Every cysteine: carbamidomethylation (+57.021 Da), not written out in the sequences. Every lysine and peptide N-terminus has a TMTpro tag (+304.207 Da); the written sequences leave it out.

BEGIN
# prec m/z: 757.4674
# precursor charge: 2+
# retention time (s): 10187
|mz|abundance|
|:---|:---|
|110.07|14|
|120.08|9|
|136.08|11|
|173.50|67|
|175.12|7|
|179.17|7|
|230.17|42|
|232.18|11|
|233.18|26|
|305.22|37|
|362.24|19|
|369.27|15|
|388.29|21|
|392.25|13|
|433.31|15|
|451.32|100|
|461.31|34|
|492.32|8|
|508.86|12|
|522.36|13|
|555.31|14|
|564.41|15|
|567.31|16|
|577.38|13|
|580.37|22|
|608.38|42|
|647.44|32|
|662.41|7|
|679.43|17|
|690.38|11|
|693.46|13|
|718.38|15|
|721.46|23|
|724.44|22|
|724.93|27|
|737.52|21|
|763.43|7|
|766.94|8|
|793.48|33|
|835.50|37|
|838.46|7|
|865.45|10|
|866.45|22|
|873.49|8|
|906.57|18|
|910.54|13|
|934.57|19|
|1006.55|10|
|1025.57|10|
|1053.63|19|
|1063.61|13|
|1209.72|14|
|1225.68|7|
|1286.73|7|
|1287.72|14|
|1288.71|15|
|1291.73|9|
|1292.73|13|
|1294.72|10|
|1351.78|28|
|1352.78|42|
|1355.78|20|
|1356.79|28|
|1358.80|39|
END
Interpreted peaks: 451.32 y1; 580.37 y2; 679.43 y3; 793.48 y4; 906.57 y5; 1053.63 y6; 362.24 b1; 461.31 b2; 608.38 b3; 721.46 b4; 835.50 b5; 934.57 b6; 1063.61 b7; 662.41 y3-17; 433.31 a2; 693.46 a4; 120.08 F immonium; 305.22 intact tag
Leading candidate: GVFINVEK (99%)
Mods: only the fixed ones | Elemental formula: C58[13C]14H118N12[15N]4O18 | Calculated monoisotopic mass: 1512.9161 Da | Error: +2.7 ppm | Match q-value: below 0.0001 | Organism: Mus musculus | Measured neutral mass: 1512.920 Da

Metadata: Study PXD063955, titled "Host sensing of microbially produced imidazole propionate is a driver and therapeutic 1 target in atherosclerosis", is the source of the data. Derived from Mus musculus. Proteolysis was carried out with trypsin. Acquisition details: instrument Orbitrap Fusion, fragmentation HCD.